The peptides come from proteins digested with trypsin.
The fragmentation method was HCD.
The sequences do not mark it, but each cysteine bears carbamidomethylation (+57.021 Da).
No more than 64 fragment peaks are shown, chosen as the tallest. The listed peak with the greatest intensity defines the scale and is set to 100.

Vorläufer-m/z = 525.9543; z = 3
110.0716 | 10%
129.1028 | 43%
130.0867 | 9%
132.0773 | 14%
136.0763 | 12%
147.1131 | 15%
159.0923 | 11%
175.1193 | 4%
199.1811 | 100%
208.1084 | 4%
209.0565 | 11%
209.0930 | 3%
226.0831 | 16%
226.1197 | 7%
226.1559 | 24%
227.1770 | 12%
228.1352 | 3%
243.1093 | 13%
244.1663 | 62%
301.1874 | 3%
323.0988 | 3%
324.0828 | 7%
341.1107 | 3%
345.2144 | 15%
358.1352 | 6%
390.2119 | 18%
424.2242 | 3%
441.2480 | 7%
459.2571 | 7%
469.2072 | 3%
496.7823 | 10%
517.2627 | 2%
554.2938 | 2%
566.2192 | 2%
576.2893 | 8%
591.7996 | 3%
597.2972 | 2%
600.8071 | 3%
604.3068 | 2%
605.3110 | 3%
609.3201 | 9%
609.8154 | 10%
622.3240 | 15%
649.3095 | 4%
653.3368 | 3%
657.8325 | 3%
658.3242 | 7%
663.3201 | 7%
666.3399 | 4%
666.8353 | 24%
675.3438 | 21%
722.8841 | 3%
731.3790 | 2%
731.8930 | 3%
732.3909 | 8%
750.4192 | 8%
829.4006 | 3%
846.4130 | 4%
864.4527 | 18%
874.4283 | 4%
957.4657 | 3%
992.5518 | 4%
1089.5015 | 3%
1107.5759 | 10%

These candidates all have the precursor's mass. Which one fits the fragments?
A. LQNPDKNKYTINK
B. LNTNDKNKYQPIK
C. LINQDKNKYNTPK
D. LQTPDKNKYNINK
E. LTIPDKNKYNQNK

It's C: LINQDKNKYNTPK. b and y ions that find a matching peak: 2 for A, 3 for B, 14 for C, 2 for D and 3 for E.

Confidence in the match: 0.99
Annotated peaks: y1-H2O+ at 129.1028, y1-NH3+ at 130.0867, imm. Y at 136.0763, y1+ at 147.1131, a2+ at 199.1811, y2-H2O+ at 226.1559, b2+ at 227.1770, IN internal at 228.1352, NQ internal at 243.1093, y2+ at 244.1663, y3+ at 345.2144, NQD internal at 358.1352, y7-NH3++ at 424.2242, y4-H2O+ at 441.2480, y4+ at 459.2571, y8++ at 496.7823, y9++ at 554.2938, y5-H2O+ at 604.3068, y10-H2O++ at 609.3201, y10-NH3++ at 609.8154, y5+ at 622.3240, b11-H2O++ at 657.8325, b11-NH3++ at 658.3242, y11-H2O++ at 666.3399, y11-NH3++ at 666.8353, y11++ at 675.3438, y12-H2O++ at 722.8841, y12++ at 731.8930, y6+ at 750.4192, y7+ at 864.4527, y8+ at 992.5518, y9+ at 1107.5759